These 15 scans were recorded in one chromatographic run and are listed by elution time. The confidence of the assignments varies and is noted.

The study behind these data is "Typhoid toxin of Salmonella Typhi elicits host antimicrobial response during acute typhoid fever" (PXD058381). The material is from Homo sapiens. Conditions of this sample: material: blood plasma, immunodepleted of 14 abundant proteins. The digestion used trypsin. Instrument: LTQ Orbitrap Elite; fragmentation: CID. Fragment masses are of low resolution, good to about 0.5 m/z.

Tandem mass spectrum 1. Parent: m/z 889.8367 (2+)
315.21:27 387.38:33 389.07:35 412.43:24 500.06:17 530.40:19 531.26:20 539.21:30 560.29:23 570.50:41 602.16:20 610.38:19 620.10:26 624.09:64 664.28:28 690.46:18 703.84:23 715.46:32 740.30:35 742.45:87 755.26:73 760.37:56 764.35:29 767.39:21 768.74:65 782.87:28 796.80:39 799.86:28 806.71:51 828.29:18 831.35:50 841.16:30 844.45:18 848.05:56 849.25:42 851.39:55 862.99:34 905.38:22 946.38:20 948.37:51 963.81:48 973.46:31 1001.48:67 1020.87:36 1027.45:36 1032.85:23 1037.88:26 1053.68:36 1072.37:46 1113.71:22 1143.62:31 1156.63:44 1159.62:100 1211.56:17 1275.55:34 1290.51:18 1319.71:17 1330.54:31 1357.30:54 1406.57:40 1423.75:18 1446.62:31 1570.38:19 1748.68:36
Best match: ADGESC[Carbamidomethyl]SAS[Formyl]MMYQEGK (prob. 80%)
Peak labels:
m/z 315.21: y3-18
m/z 602.16: b6-18
m/z 620.10: b6
m/z 624.09: y5
m/z 703.84: y12^2+
m/z 755.26: y6
m/z 768.74: y13^2+
m/z 796.80: y14^2+
m/z 1001.48: y8
m/z 1072.37: y9
m/z 1159.62: y10
m/z 1290.51: a12
m/z 1319.71: y11
m/z 1406.57: y12
m/z 1446.62: b13

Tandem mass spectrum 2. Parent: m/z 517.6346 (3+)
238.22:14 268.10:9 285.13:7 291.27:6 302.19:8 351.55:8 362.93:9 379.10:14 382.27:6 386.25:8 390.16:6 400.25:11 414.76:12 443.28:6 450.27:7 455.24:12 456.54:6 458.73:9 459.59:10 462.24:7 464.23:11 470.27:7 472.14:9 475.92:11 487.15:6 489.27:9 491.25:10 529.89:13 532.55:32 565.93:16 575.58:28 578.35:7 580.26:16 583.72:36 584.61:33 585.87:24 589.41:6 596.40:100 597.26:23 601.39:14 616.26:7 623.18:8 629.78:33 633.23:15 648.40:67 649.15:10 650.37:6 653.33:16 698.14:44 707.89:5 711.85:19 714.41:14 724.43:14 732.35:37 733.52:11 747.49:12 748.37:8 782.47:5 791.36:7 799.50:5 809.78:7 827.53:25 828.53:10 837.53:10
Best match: [Formyl]-KVESELIKPINPR (prob. 75%)
Peak labels:
m/z 238.22: b2-18
m/z 362.93: y6^2+
m/z 386.25: y3
m/z 455.24: b4-17
m/z 475.92: y8^2+
m/z 578.35: y5-18
m/z 583.72: b10^2+ or y10^2+
m/z 596.40: y5
m/z 597.26: y5 13C
m/z 601.39: b5
m/z 648.40: y11^2+
m/z 698.14: y12^2+
m/z 714.41: b6
m/z 724.43: y6
m/z 827.53: b7
m/z 828.53: b7 13C
m/z 837.53: y7

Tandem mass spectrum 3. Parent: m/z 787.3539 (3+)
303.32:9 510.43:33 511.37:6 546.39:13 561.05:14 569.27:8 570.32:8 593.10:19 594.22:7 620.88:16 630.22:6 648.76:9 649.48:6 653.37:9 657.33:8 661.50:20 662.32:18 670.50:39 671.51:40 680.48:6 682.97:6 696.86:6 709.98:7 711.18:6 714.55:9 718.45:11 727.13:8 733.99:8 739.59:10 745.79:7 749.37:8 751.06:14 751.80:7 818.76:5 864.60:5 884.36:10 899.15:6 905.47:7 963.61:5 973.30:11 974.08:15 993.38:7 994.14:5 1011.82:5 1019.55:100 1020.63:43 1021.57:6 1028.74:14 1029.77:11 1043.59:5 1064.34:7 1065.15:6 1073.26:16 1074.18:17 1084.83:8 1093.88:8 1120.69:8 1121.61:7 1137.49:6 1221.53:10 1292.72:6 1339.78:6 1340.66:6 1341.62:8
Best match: GRPGPQPW[Dioxidation]C[Carbamidomethyl]ATTPNFDQDQR (prob. 85%)
PTMs: dioxidation on W8 and carbamidomethylation on C9
Formula: C99H146N32O34S
Calculated monoisotopic mass: 2359.0400 Da
Cleavages seen: 11 of 19
Protein: Coagulation factor XII (F12, P00748)
Location: 65-84
Residues the ladder does not order: G1-R2, P3-Q6, P7-W8, P13-F15, Q17-D18
Peak labels:
m/z 303.32: y2
m/z 510.43: y8^2+
m/z 546.39: y4
m/z 561.05: y9^2+
m/z 620.88: b11^2+
m/z 661.50: y5
m/z 671.51: b12^2+
m/z 727.13: y12^2+
m/z 884.36: y14^2+
m/z 899.15: b16-18^2+
m/z 905.47: y7-17
m/z 1019.55: y8
m/z 1020.63: y8 13C
m/z 1074.18: y18^2+
m/z 1093.88: b19^2+
m/z 1120.69: y9
m/z 1221.53: y10
m/z 1292.72: y11
m/z 1341.62: b12

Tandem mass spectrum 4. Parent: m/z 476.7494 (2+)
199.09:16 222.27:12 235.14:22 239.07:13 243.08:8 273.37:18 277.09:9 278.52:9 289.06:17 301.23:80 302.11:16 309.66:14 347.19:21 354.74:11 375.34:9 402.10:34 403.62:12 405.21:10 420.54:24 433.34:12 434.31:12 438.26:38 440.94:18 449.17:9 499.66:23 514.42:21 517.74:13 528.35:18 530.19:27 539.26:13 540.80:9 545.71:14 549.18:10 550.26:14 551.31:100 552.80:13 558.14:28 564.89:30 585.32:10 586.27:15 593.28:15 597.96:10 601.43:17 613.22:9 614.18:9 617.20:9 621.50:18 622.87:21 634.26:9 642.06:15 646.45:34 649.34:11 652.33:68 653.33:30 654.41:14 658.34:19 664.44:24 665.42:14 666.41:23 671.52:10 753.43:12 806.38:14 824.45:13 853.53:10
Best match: [Formyl]-MEILHPGK (prob. 80%)
Peak labels:
m/z 289.06: b2
m/z 301.23: y3
m/z 402.10: b3
m/z 438.26: y4
m/z 551.31: y5
m/z 634.26: b5-18
m/z 652.33: b5
m/z 653.33: b5 13C
m/z 664.44: y6
m/z 806.38: b7

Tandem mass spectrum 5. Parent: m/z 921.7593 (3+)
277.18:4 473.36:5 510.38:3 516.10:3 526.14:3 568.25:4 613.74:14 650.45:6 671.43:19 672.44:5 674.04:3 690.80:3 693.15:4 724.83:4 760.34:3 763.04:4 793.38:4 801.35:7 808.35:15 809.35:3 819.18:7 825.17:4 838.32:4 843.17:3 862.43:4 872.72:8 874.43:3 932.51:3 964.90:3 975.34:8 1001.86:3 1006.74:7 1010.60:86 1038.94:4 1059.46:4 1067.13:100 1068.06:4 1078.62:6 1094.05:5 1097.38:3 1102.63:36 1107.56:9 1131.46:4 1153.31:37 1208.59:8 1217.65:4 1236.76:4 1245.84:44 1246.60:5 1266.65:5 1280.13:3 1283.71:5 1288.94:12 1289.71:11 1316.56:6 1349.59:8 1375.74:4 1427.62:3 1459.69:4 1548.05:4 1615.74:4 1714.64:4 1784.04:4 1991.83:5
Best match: WSGQTAIC[Carbamidomethyl]DN[Ammonia-loss]GAGYC[Carbamidomethyl]SNPGIPIGTRK (prob. 35%)
Peak labels:
m/z 613.74: b12-18^2+
m/z 650.45: y12^2+
m/z 671.43: y6
m/z 672.44: y6 13C
m/z 760.34: y14^2+
m/z 872.72: y17^2+
m/z 1010.60: y19^2+
m/z 1067.13: y20^2+
m/z 1102.63: y21^2+
m/z 1153.31: y22^2+
m/z 1236.76: y24-18^2+
m/z 1245.84: y24^2+
m/z 1280.13: y25-18^2+
m/z 1288.94: y25^2+

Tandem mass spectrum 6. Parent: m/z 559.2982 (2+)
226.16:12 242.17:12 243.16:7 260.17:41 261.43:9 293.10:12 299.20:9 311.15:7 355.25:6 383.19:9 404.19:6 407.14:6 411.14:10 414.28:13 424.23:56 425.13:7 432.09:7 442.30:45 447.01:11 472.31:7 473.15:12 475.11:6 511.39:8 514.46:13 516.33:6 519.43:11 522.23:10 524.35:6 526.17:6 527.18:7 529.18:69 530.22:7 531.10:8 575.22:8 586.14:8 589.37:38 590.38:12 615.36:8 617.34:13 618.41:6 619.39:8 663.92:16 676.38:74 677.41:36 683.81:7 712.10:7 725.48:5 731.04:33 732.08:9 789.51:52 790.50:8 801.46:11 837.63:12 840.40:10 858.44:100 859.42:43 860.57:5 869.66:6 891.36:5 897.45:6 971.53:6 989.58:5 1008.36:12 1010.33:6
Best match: [Formyl]-GDKLFGPDLK (prob. 70%); GDK[Formyl]LFGPDLK (prob. 15%)
The fragments leave the site open.
Protein: Alpha-2-antiplasmin (SERPINF2, P08697)
Location: 466-475
Peak labels under the best match:
m/z 242.17: y2-18
m/z 260.17: y2
m/z 311.15: b3-18
m/z 414.28: a4
m/z 424.23: b4-18
m/z 425.13: b4-18 13C
m/z 442.30: b4
m/z 472.31: y4
m/z 511.39: y5-18
m/z 529.18: y5
m/z 530.22: y5 13C
m/z 589.37: b5
m/z 590.38: b5 13C
m/z 676.38: y6
m/z 677.41: y6 13C
m/z 725.48: b7-18
m/z 789.51: y7
m/z 790.50: y7 13C
m/z 840.40: b8-18
m/z 858.44: b8
m/z 859.42: b8 13C
m/z 971.53: b9

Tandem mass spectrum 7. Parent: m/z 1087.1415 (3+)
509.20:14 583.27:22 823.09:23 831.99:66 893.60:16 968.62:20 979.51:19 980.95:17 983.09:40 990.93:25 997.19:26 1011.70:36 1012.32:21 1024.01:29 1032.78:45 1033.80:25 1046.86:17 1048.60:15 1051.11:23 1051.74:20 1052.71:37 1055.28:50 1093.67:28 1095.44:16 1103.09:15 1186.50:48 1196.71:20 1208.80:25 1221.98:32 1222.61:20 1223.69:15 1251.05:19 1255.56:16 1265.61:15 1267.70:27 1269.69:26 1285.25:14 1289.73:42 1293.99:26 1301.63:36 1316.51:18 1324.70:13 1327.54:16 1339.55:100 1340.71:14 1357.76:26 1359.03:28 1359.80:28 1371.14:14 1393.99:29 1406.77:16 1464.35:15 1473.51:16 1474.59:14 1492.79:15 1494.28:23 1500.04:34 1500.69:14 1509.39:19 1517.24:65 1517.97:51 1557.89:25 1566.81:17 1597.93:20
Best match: no reliable match

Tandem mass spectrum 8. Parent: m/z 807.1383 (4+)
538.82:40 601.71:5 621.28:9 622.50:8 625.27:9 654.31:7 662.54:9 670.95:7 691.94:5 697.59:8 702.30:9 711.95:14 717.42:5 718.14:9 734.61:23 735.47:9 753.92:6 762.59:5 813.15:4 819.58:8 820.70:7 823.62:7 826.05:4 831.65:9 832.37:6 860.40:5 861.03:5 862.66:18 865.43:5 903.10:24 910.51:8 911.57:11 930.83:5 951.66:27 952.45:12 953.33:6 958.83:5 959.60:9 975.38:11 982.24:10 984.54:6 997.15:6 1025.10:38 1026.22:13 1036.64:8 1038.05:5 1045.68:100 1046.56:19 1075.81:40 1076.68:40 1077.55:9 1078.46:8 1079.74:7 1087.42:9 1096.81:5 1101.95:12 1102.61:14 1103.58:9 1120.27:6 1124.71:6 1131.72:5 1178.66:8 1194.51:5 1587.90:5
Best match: C[Pyro-carbamidomethyl]KEVKVEKPTADAEAYVFTPNMIC[Carbamidomethyl]AGGEK (prob. 35%)
Peak labels:
m/z 538.82: y10^2+
m/z 621.28: y6
m/z 831.65: b22^3+
m/z 865.43: y8
m/z 951.66: b17^2+
m/z 984.54: b8
m/z 1025.10: b18^2+
m/z 1075.81: b19^2+

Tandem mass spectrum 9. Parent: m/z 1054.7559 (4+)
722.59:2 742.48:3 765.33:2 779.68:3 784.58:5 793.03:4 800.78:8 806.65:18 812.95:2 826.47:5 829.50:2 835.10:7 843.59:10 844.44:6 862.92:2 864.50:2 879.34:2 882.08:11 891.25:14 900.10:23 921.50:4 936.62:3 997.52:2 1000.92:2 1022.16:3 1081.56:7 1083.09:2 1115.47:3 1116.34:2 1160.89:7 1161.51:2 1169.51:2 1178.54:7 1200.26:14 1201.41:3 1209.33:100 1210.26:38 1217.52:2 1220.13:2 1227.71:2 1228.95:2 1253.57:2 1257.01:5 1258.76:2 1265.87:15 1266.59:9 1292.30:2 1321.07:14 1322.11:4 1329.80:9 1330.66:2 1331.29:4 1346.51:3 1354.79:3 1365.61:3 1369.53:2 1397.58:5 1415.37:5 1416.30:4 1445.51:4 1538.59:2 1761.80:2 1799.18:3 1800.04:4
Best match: TPFVTHPGYDTGNGIQLPGTSGQQPSVGQQMIFEEHGFR with an M+1 precursor (prob. 80%)
Peak labels:
m/z 806.65: y22^3+
m/z 843.59: b16^2+
m/z 900.10: b17^2+
m/z 921.50: y7
m/z 1081.56: y19^2+
m/z 1115.47: b10
m/z 1116.34: b10 13C
m/z 1200.26: y22-18^2+
m/z 1209.33: y22^2+
m/z 1227.71: b24^2+
m/z 1265.87: y23^2+
m/z 1321.07: y24-18^2+ or y24-17^2+
m/z 1329.80: y24^2+
m/z 1761.80: y15

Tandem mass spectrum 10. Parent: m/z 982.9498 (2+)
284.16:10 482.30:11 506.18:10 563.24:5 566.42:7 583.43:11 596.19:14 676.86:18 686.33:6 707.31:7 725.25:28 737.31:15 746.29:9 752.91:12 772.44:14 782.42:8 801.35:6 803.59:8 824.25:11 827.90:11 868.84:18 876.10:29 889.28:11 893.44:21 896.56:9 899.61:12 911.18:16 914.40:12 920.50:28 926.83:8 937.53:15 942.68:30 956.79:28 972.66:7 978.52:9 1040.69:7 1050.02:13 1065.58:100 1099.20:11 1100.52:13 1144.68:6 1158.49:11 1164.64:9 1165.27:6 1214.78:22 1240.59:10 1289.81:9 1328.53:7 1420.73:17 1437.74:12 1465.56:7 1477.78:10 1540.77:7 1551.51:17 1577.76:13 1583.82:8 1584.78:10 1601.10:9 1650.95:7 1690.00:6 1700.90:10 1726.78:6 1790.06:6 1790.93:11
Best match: HQDFN[Deamidated]SAVQLVENFC[Carbamidomethyl]R (prob. 85%); HQ[Deamidated]DFNSAVQLVENFC[Carbamidomethyl]R (prob. 10%)
The fragments leave the site open.
PTMs: deamidation on N5 and carbamidomethylation on C15
Formula: C84H125N25O28S
Calculated monoisotopic mass: 1963.8847 Da
Cleavages seen: 11 of 15
Protein: Prothrombin (F2, P00734)
Location: 248-263
Residues the ladder does not order: Q2-D3, N5-A7, F14-C15
Peak labels under the best match:
m/z 482.30: y3
m/z 596.19: y4
m/z 707.31: y5-18
m/z 725.25: y5
m/z 801.35: b7
m/z 824.25: y6
m/z 914.40: y15^2+
m/z 920.50: y7-17
m/z 937.53: y7
m/z 1065.58: y8
m/z 1164.64: y9
m/z 1240.59: b11
m/z 1420.73: y12-17
m/z 1437.74: y12
m/z 1465.56: b13-18
m/z 1584.78: y13
m/z 1790.93: b15

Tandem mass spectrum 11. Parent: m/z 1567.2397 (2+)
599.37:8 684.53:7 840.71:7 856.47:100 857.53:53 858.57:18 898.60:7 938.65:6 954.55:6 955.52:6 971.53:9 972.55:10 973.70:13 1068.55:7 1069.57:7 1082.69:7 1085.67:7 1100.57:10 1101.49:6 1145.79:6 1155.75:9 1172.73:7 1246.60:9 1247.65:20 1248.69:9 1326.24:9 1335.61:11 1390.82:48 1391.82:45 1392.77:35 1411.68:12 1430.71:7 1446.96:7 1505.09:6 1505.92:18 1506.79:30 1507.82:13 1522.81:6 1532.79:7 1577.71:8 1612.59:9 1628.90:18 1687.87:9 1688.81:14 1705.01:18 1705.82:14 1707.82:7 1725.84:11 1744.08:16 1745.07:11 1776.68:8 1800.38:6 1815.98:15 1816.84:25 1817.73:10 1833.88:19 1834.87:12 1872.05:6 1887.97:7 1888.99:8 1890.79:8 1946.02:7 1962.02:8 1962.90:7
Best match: LQETSNWLLSQQQADGSFQ[Deamidated]DPC[Carbamidomethyl]PVLDR (prob. 45%); LQETSNWLLSQQQ[Deamidated]ADGSFQDPC[Carbamidomethyl]PVLDR (prob. 25%); LQETSNWLLSQQ[Deamidated]QADGSFQDPC[Carbamidomethyl]PVLDR (prob. 10%)
The fragments leave the site open.
Peak labels under the best match:
m/z 599.37: y5
m/z 856.47: y7
m/z 857.53: y7 13C
m/z 971.53: y8
m/z 972.55: b8
m/z 1068.55: b9-17
m/z 1082.69: y9-18
m/z 1085.67: b9
m/z 1100.57: y9
m/z 1101.49: y9 13C
m/z 1155.75: b10-17
m/z 1172.73: b10
m/z 1247.65: y10
m/z 1248.69: y10 13C
m/z 1411.68: b12-17
m/z 1446.96: y25^2+
m/z 1506.79: y13
m/z 1507.82: y13 13C
m/z 1577.71: y14
m/z 1687.87: y15-18
m/z 1688.81: y15-17
m/z 1705.82: y15
m/z 1725.84: b15-17
m/z 1816.84: y16-17
m/z 1817.73: y16-17 13C
m/z 1833.88: y16
m/z 1834.87: y16 13C
m/z 1962.02: y17
m/z 1962.90: y17 13C

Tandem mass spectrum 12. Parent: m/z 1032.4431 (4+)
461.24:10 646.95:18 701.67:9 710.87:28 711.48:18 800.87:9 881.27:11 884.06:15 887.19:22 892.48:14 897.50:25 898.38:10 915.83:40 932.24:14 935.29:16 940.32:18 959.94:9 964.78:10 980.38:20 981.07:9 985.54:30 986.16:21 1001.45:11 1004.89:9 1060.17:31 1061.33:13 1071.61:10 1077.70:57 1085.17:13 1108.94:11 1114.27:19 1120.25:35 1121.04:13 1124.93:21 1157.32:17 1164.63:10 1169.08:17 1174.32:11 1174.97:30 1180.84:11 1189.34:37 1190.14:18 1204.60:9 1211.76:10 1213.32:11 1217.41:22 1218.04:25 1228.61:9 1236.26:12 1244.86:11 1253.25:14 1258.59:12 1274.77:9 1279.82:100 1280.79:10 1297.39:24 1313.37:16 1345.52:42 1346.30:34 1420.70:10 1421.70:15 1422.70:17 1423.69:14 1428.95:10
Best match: no peptide assigned

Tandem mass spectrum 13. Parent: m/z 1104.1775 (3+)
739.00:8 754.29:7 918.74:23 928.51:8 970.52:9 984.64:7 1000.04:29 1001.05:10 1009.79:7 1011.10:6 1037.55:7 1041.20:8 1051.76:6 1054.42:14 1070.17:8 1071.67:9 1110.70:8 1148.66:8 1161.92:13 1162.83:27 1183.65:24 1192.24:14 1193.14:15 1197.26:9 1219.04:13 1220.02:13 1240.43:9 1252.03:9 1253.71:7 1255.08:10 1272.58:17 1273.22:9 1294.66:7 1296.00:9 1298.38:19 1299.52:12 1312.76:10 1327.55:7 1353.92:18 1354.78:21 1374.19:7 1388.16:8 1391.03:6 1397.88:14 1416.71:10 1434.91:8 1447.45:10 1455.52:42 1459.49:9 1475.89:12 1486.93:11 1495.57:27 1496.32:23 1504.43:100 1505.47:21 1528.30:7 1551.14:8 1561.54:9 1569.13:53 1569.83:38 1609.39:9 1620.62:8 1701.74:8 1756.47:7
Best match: unidentified

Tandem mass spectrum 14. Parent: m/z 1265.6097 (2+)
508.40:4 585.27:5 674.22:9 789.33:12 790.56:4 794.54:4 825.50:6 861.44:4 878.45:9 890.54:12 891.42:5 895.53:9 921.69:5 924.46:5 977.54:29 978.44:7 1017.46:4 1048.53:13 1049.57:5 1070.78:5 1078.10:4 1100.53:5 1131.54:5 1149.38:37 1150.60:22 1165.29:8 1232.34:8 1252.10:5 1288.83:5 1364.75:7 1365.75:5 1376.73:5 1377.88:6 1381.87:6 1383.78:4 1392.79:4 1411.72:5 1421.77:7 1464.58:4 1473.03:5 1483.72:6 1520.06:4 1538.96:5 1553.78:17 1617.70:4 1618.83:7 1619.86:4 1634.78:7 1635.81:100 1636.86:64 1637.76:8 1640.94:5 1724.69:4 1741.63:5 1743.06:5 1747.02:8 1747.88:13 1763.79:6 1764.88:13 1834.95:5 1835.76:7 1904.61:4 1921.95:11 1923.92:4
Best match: NSLFFSAQPFEITASTN[Deamidated]NEGNLK (prob. 45%); NSLFFSAQPFEITASTNNEGN[Deamidated]LK (prob. 25%); NSLFFSAQPFEITASTNN[Deamidated]EGNLK (prob. 20%)
The fragments leave the site open.
Protein: Apolipoprotein B-100 (APOB, P04114)
Location: 3035-3057
Peak labels under the best match:
m/z 674.22: y6
m/z 789.33: y7
m/z 878.45: b8-17
m/z 890.54: y8
m/z 891.42: y8 13C
m/z 895.53: b8
m/z 977.54: y9
m/z 978.44: y9 13C
m/z 1048.53: y10
m/z 1049.57: y10 13C
m/z 1131.54: y11-18
m/z 1149.38: y11
m/z 1165.29: y21^2+
m/z 1364.75: b12-17
m/z 1365.75: b12-17 13C
m/z 1381.87: b12
m/z 1538.96: y14
m/z 1553.78: b14
m/z 1617.70: y15-18
m/z 1618.83: y15-17
m/z 1619.86: y15-17 13C
m/z 1635.81: y15
m/z 1636.86: y15 13C
m/z 1640.94: b15
m/z 1747.02: y16-17
m/z 1763.79: y16
m/z 1834.95: y17
m/z 1835.76: y17 13C
m/z 1921.95: y18

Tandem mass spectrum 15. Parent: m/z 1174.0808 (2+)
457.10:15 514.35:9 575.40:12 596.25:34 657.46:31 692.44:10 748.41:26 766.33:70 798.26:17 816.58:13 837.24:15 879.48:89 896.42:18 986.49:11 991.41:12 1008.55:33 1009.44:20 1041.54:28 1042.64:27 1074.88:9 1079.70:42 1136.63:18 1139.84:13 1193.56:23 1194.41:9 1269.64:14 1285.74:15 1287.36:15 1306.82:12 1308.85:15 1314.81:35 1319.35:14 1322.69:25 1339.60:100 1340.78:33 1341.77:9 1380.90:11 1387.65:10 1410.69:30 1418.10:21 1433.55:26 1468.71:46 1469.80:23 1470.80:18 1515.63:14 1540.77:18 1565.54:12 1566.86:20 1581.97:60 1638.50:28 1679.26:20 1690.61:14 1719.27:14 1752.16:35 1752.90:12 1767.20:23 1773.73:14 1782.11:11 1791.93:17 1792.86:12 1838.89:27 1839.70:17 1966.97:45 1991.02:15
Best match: C[Pyro-carbamidomethyl]SLLVLENELNAELGLSGASM[Oxidation]K (prob. 70%)
Peak labels:
m/z 457.10: b4
m/z 596.25: y6
m/z 748.41: y8-18
m/z 766.33: y8
m/z 798.26: b7
m/z 879.48: y9
m/z 896.42: y17^2+
m/z 991.41: y10-17
m/z 1008.55: y10
m/z 1009.44: y10 13C
m/z 1041.54: b9
m/z 1079.70: y11
m/z 1136.63: b10-18
m/z 1193.56: y12
m/z 1194.41: y12 13C
m/z 1306.82: y13
m/z 1322.69: b12-17
m/z 1339.60: b12
m/z 1340.78: b12 13C
m/z 1468.71: b13
m/z 1469.80: b13 13C
m/z 1581.97: b14
m/z 1791.93: y17
m/z 1792.86: y17 13C
m/z 1838.89: b17
m/z 1839.70: b17 13C
m/z 1966.97: b19